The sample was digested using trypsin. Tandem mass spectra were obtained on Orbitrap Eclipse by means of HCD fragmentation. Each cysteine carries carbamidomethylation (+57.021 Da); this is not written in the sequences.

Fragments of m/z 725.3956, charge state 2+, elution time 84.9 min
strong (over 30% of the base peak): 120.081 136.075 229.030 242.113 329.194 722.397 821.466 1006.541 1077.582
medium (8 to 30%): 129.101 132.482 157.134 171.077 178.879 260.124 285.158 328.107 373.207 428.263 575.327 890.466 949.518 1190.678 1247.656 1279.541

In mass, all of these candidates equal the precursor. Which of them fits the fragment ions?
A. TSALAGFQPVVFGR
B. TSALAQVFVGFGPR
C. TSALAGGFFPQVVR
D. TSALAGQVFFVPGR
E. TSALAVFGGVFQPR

Chosen: D (TSALAGQVFFVPGR).

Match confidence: 99%
Annotation: 1077.582 [y10], 1006.541 [y9], 329.194 [y3], 722.397 [y6], 821.466 [y7], 242.113 [b3-H2O], 120.081 [immonium F], 260.124 [b3], 171.077 [b2-H2O], 949.518 [y8], 1190.678 [y11], 428.263 [y4], 575.327 [y5], 285.158 [int(GQV)], 373.207 [b4]